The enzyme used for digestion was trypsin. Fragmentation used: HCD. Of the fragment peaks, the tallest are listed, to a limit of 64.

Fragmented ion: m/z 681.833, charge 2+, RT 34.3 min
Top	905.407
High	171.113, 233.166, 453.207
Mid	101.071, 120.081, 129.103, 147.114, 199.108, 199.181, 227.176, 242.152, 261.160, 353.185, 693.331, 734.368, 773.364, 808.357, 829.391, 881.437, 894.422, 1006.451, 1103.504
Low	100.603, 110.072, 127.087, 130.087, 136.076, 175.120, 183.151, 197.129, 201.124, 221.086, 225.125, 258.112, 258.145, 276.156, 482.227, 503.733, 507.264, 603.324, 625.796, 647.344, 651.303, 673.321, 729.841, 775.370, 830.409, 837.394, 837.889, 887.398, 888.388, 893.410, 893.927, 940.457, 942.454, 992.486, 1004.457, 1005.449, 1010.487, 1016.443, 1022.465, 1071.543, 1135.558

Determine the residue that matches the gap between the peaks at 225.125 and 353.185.
A residue mass of 128.059, that of glutamine (Q), matches the observed gap of 128.060.

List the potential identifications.
[Gln->pyro-Glu]-QLQEFSENKEK
Probability correct: 99%

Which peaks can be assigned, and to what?
mz,ion
101.071,Imm-Q
120.081,Imm-F
129.103,y1-H2O
130.087,y1-NH3
147.114,y1
197.129,a2
225.125,b2
258.145,y2-H2O
276.156,y2
353.185,b3
482.227,b4
647.344,y5
673.321,prec-NH3^2
734.368,y6
881.437,y7
992.486,y8-H2O
1010.487,y8

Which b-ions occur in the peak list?
b2, b3 and b4.

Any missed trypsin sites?
1 left uncut: after K9.